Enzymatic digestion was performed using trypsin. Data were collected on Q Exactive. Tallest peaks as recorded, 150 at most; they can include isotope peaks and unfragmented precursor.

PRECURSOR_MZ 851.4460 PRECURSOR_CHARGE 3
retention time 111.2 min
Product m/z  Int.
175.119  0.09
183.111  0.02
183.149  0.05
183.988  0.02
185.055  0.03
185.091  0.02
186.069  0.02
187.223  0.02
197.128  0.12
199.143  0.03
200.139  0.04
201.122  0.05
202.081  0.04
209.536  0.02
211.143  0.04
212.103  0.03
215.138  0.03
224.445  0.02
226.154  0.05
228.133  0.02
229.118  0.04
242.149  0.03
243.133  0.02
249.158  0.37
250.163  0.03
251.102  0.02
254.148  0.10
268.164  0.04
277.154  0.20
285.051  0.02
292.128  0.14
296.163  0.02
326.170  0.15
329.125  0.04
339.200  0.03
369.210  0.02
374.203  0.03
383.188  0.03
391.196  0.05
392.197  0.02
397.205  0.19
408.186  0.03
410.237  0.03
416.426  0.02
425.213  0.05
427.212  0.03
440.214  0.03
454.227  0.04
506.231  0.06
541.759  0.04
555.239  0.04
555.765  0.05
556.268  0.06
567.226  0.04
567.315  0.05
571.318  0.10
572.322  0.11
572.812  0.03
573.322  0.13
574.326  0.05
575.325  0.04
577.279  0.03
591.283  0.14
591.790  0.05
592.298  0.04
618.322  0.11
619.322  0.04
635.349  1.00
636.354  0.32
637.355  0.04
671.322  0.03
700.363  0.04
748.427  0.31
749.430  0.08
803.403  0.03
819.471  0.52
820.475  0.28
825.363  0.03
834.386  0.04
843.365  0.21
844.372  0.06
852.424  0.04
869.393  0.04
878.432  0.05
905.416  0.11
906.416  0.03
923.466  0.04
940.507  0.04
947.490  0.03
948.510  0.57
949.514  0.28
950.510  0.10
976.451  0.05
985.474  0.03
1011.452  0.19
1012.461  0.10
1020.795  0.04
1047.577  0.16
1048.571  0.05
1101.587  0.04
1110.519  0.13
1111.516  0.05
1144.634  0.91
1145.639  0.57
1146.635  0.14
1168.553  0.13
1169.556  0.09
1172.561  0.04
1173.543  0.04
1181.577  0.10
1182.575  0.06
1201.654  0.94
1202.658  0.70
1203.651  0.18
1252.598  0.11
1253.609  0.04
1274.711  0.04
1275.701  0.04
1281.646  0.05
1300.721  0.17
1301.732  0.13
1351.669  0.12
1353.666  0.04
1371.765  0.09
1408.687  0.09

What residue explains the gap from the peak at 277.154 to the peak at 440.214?
The two peaks differ by 163.060; this matches tyrosine (Y), residue mass 163.063.

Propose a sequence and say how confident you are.
1) YLYDKC[+57.0215]PAVAAVGPVEALPIYSR 99%

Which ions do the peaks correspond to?
m/z 635.349: y5
m/z 1201.654: y11
m/z 1144.634: y10
m/z 1202.658: y11 13C
m/z 1145.639: y10 13C
m/z 948.510: y8
m/z 819.471: y7
m/z 249.158: a2
m/z 636.354: y5 13C
m/z 748.427: y6
m/z 820.475: y7 13C
m/z 949.514: y8 13C
m/z 843.365: b6
m/z 277.154: b2
m/z 397.205: PVEA internal
m/z 1011.452: b8
m/z 1203.651: y11 13C2
m/z 1300.721: y12
m/z 1047.577: y9
m/z 326.170: PVE internal
m/z 1146.635: y10 13C2
m/z 591.283: b10 2+
m/z 1301.732: y12 13C
m/z 1110.519: b9
m/z 197.128: PV internal
m/z 1351.669: b12
m/z 1252.598: b11
m/z 618.322: y5-NH3
m/z 1012.461: b8 13C
m/z 1181.577: b10
m/z 254.148: VGP internal
m/z 950.510: y8 13C2
m/z 1371.765: y13
m/z 175.119: y1
m/z 1408.687: b13
m/z 749.430: y6 13C
m/z 1182.575: b10 13C
m/z 556.268: b9 2+ 13C
m/z 844.372: b6 13C
m/z 506.231: b8 2+
m/z 1048.571: y9 13C
m/z 425.213: y3
m/z 555.765: b9 2+
m/z 591.790: b10 2+ 13C
m/z 201.122: VE-CO internal
m/z 1111.516: b9 13C
m/z 183.149: LP-CO internal
m/z 555.239: b4
m/z 637.355: y5 13C2
m/z 211.143: LP internal
m/z 619.322: y5-NH3 13C
m/z 229.118: VE internal
m/z 329.125: C[+57.0215]PA internal
m/z 1253.609: b11 13C
m/z 268.164: PAV internal
m/z 383.188: GPVE internal
m/z 339.200: PAVA internal
m/z 825.363: b6-H2O
m/z 410.237: y7 2+
m/z 408.186: y3-NH3
m/z 242.149: AVA internal
m/z 250.163: a2 13C
m/z 572.812: y10 2+
m/z 374.203: PIY internal
m/z 440.214: b3
m/z 228.133: AVG internal
m/z 251.102: YS internal